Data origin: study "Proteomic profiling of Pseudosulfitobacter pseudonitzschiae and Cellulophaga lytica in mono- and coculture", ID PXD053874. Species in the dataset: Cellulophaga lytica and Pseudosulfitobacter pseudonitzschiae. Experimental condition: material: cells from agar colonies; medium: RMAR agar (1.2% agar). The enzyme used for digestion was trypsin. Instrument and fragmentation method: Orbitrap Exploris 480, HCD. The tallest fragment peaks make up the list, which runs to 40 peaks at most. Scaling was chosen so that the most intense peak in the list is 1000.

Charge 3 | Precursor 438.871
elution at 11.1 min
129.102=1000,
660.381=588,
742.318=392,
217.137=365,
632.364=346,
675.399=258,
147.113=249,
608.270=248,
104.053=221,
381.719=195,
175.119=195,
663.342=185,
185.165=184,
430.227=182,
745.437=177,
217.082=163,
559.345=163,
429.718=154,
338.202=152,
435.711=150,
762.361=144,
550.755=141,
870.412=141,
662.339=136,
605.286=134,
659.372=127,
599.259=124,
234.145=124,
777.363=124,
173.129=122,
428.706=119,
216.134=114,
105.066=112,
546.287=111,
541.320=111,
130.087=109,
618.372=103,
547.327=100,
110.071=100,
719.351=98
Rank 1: VDTEKGSYMER 99%
Share of listed intensity explained: 20%
From protein: Elongation factor P (efp, F0RCQ1)
Location: 175-185
Species: Cellulophaga lytica
Measured neutral mass: 1313.591 Da
Assigned peaks:
104.053 imm(M)
175.119 y1
435.711 y7^2
550.755 y9^2
599.259 y10-H2O^2
608.270 y10^2
742.318 y6
870.412 y7